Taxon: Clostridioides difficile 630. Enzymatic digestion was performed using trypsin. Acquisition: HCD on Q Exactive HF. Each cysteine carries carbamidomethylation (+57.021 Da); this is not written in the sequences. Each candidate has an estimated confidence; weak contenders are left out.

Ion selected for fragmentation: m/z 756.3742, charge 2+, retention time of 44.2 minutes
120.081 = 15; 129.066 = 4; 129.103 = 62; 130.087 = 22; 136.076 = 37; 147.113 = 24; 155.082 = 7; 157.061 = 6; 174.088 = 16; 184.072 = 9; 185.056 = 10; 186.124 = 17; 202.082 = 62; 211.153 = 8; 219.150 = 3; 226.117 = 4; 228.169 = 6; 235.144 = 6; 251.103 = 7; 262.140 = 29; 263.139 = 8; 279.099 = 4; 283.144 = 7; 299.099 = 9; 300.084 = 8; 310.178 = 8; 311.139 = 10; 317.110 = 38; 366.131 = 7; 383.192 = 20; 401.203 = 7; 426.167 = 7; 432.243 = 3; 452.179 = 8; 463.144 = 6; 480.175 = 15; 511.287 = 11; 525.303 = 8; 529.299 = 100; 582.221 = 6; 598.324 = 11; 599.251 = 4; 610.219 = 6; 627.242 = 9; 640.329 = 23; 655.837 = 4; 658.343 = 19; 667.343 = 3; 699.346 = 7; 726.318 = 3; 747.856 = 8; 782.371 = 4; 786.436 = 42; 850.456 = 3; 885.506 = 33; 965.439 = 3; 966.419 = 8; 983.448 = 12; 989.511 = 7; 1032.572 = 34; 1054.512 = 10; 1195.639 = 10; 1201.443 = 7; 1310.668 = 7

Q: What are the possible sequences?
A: NSDYFVKEPGLDK, firm, 99%

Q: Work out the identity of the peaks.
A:
147.113,y1
262.140,y2
432.243,y4
529.299,y5
658.343,y6
786.436,y7
885.506,y8
1032.572,y9
1195.639,y10
598.324,y10^2
1310.668,y11
655.837,y11^2
699.346,y12^2
202.082,b2
317.110,b3
480.175,b4
627.242,b5
726.318,b6
983.448,b8
129.103,y1-H2O
130.087,y1-NH3
511.287,y5-H2O
640.329,y6-H2O
184.072,b2-H2O
185.056,b2-NH3
299.099,b3-H2O
300.084,b3-NH3
463.144,b4-NH3
610.219,b5-NH3
965.439,b8-H2O
966.419,b8-NH3
174.088,a2
452.179,a4
599.251,a5
747.856,precursor-NH3^2
155.082,int. PG
228.169,int. VK
251.103,int. DY-CO
279.099,int. DY
283.144,int. YF-CO
311.139,int. YF
366.131,int. SDY
383.192,int. PGLD
426.167,int. DYF
120.081,immonium F
136.076,immonium Y